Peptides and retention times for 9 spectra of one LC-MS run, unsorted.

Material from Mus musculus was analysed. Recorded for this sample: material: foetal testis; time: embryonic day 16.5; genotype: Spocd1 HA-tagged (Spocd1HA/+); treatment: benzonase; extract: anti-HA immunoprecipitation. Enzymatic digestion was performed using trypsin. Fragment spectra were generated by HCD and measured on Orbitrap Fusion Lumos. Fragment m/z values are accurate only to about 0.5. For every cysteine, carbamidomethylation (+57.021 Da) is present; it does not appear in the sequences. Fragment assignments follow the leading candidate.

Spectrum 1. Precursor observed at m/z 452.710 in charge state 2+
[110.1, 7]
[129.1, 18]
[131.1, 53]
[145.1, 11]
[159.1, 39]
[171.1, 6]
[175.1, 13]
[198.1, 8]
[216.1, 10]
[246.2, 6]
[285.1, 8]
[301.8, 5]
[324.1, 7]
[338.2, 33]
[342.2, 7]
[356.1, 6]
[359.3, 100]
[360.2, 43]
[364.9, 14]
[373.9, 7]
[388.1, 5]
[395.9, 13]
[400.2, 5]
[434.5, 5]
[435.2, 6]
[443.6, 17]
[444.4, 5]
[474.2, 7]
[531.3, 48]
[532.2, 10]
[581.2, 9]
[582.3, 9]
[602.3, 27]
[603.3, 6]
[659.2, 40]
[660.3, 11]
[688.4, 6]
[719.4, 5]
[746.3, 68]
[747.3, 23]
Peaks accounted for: 175.1 = y1 +R; 359.3 = y3 +PS; 474.2 = y4 +D; 531.3 = y5 +G; 602.3 = y6 +A; 301.8 = y6++; 659.2 = y7 +G; 746.3 = y8 +S; 373.9 = y8++; 159.1 = b2 +SA; 246.2 = b3 +S; 342.2 = y3-NH3; 364.9 = y8-H2O++; 400.2 = y9-H2O++; 285.1 = b4-H2O; 356.1 = b5-H2O; 131.1 = a2; 443.6 = precursor-H2O++; 532.2 = y5 isotope; 603.3 = y6 isotope; 660.3 = y7 isotope; 747.3 = y8 isotope
Top candidate: SASGAGDPSR - confident, 99%
tR = 26.3 min

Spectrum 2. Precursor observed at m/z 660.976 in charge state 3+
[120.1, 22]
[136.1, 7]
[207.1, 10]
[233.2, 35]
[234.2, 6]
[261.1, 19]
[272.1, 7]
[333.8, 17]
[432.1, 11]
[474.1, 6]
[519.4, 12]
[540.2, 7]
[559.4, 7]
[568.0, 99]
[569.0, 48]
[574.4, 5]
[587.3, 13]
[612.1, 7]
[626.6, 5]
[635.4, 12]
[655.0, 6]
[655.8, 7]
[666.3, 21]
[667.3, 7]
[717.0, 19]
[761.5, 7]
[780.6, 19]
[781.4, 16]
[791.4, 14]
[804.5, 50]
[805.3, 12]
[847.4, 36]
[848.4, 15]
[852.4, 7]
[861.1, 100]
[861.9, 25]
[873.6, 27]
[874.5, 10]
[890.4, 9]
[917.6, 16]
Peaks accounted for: 272.1 = y2 +PR; 432.1 = y3 +C; 666.3 = y5 +PH; 333.8 = y5++; 519.4 = y8++ +PCN; 568.0 = y9++ +P; 804.5 = y13++; 861.1 = y14++ +I; 574.4 = y14+++; 917.6 = y15++ +L; 612.1 = y15+++; 261.1 = b2 +FL; 847.4 = b7; 233.2 = a2; 655.0 = precursor-H2O+++; 120.1 = immonium F; 667.3 = y5 isotope; 848.4 = b7 isotope
Top candidate: FLISDRDPPCNPHCPR - confident, 99%
tR = 59.9 min

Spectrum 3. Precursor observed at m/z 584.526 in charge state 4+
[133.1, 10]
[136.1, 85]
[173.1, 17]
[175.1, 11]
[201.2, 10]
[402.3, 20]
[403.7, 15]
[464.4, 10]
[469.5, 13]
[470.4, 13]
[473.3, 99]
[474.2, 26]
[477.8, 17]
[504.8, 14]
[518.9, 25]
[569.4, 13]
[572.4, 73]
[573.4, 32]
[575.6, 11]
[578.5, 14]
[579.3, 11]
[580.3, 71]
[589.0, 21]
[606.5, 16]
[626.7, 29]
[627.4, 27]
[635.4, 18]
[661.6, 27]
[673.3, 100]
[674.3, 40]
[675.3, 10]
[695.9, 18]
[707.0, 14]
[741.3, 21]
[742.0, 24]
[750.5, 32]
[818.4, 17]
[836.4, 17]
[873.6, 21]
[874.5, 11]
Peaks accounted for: 175.1 = y1 +R; 402.3 = y3 +QV; 473.3 = y4 +A; 572.4 = y5 +V; 673.3 = y6 +T; 836.4 = y7 +Y; 403.7 = b6++; 469.5 = b7++ +M; 518.9 = b8++ +V; 569.4 = b9++ +T; 626.7 = b10++ +D; 707.0 = b11++ +C; 750.5 = b12++ +S; 741.3 = b12-H2O++; 873.6 = b14-H2O++; 580.3 = precursor-H2O++++; 136.1 = immonium Y; 474.2 = y4 isotope; 573.4 = y5 isotope; 674.3 = y6 isotope
Top candidate: RNEKYDMVTDCSYTVAQVR - confident, 99%
tR = 69.2 min

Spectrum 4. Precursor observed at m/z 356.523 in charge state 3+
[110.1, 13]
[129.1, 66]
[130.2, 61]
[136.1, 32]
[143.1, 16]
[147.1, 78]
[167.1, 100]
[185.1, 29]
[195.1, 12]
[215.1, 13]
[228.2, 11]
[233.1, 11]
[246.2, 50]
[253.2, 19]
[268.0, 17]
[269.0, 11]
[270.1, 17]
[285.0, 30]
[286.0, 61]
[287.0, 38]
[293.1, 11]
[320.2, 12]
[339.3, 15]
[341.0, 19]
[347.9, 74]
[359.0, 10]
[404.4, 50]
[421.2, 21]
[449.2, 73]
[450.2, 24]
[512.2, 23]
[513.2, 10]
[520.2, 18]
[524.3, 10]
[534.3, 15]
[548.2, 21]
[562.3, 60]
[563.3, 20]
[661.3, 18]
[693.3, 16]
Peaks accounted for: 147.1 = y1 +K; 246.2 = y2 +V; 347.9 = y5++ +RYE; 404.4 = y6++ +I; 693.3 = b5; 129.1 = y1-H2O; 228.2 = y2-H2O; 233.1 = a2; 270.1 = y4++ or y6+++; 136.1 = immonium Y
Top candidate: EMIRYEVK - confident, 99%
tR = 53.2 min

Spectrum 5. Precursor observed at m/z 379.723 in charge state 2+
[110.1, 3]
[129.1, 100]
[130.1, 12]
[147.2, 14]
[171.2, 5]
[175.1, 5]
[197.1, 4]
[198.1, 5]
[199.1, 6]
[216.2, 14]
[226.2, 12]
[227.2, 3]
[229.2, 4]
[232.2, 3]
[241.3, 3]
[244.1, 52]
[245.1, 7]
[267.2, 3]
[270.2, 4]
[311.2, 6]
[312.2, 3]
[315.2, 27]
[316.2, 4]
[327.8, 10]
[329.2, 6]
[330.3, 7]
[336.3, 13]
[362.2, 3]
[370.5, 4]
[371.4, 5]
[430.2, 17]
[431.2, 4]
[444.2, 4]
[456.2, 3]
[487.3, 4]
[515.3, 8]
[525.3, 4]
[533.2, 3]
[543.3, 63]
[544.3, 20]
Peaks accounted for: 147.2 = y1 +K; 244.1 = y2 +P; 315.2 = y3 +A; 430.2 = y4 +D; 543.3 = y5 +L; 336.3 = y6++ +K; 216.2 = b2 +SK; 329.2 = b3 +L; 444.2 = b4 +D; 515.3 = b5 +A; 129.1 = y1-H2O; 226.2 = y2-H2O; 525.3 = y5-H2O; 198.1 = b2-H2O; 199.1 = b2-NH3; 311.2 = b3-H2O; 487.3 = a5; 431.2 = y4 isotope; 544.3 = y5 isotope
Top candidate: SKLDAPK - confident, 99%
tR = 30.7 min

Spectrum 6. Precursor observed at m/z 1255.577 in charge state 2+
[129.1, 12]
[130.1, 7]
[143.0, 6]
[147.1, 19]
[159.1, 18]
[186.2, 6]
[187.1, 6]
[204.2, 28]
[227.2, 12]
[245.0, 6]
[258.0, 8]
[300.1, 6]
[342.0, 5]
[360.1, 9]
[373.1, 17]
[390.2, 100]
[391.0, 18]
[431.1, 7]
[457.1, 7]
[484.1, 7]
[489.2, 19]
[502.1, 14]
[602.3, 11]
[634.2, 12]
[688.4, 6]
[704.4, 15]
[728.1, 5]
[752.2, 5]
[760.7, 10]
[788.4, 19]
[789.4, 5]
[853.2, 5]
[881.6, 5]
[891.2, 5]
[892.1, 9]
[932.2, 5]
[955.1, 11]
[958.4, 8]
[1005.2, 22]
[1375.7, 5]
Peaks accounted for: 147.1 = y1 +K; 204.2 = y2 +G; 390.2 = y3 +W; 489.2 = y4 +V; 602.3 = y5 +L; 788.4 = y7 +GE; 958.4 = y9 +GI; 1375.7 = y13; 688.4 = y13++; 892.1 = y16++ +YED; 1005.2 = y18++ +PE; 143.0 = b2 +AA; 258.0 = b3 +D; 373.1 = b4 +D; 502.1 = b5 +E; 728.1 = b7 +PE; 891.2 = b8 +Y; 955.1 = b18++; 129.1 = y1-H2O; 186.2 = y2-H2O; 187.1 = y2-NH3; 484.1 = b5-H2O; 159.1 = immonium W; 391.0 = y3 isotope; 789.4 = y7 isotope
Top candidate: AADDEPEYEDGRGFGIGELVWGK - confident, 99%
tR = 109.4 min

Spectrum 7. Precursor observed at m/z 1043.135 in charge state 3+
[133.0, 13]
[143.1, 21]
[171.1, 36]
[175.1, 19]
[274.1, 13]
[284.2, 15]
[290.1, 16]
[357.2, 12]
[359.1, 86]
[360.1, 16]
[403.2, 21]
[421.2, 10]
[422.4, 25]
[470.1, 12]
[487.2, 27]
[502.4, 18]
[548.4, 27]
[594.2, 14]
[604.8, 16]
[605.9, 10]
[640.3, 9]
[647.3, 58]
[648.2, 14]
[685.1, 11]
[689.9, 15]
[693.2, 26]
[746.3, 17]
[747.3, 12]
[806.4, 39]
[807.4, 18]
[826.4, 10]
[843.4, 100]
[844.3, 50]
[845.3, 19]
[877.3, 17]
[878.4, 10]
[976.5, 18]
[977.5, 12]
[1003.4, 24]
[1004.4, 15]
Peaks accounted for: 175.1 = y1 +R; 359.1 = y3 +PS; 487.2 = y4 +Q; 647.3 = y5 +C; 746.3 = y6 +V; 843.4 = y7 +P; 422.4 = y7++; 1003.4 = y8 +C; 502.4 = y8++; 171.1 = b2 +AV; 284.2 = b3 +L; 806.4 = b7; 877.3 = b8 +A; 976.5 = b9 +V; 689.9 = b12++ +LCE; 143.1 = a2; 826.4 = b14++ or y7-NH3; 360.1 = y3 isotope; 648.2 = y5 isotope; 807.4 = b7 isotope; 844.3 = y7 isotope; 878.4 = b8 isotope; 977.5 = b9 isotope; 1004.4 = y8 isotope
Top candidate: AVLPCQHAVLCELCAEGSECPVCQPSR - confident, 99%
tR = 92.5 min

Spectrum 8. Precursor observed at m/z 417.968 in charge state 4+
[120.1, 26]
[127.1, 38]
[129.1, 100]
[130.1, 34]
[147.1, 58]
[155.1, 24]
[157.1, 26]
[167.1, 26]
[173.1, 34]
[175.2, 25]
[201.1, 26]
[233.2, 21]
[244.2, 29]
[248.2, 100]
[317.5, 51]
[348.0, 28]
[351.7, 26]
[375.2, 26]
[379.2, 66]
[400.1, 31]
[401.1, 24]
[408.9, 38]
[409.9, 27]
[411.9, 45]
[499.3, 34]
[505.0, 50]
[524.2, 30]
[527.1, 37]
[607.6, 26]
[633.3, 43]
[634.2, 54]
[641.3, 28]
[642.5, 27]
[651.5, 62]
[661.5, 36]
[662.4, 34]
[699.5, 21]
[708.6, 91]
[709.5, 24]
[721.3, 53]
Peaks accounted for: 147.1 = y1 +K; 248.2 = y2 +T; 651.5 = y11++; 708.6 = y12++ +N; 505.0 = y13+++ +P; 157.1 = b2 +VG; 699.5 = y12-H2O++; 129.1 = a2 or y1-H2O; 524.2 = b6-H2O or y14+++
Top candidate: VGPNSSEEKKHLDTK - confident, 99%
tR = 32.4 min

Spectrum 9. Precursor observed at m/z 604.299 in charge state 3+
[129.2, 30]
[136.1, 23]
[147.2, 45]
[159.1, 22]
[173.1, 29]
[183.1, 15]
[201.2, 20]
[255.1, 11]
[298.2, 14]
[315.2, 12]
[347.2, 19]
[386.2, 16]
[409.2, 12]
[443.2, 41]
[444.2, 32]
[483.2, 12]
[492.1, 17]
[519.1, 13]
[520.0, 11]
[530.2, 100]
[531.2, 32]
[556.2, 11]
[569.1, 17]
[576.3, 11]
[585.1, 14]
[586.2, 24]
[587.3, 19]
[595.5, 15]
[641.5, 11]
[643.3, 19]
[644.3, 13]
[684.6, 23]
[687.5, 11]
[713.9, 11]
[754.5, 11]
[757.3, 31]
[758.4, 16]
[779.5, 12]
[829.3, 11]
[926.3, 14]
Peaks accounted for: 386.2 = y4; 443.2 = y5 +G; 530.2 = y6 +S; 643.3 = y7 +L; 757.3 = y8 +N; 492.1 = y10++ +PQ; 315.2 = b2 +WK; 829.3 = b8; 926.3 = b9 +P; 585.1 = b11++ +QN; 641.5 = b12++ +L; 298.2 = b2-NH3; 684.6 = y15++ or b13++; 159.1 = immonium W; 531.2 = y6 isotope; 758.4 = y8 isotope
Top candidate: WKEPGSSGPQNLSGPGGR - confident, 99%
tR = 58.0 min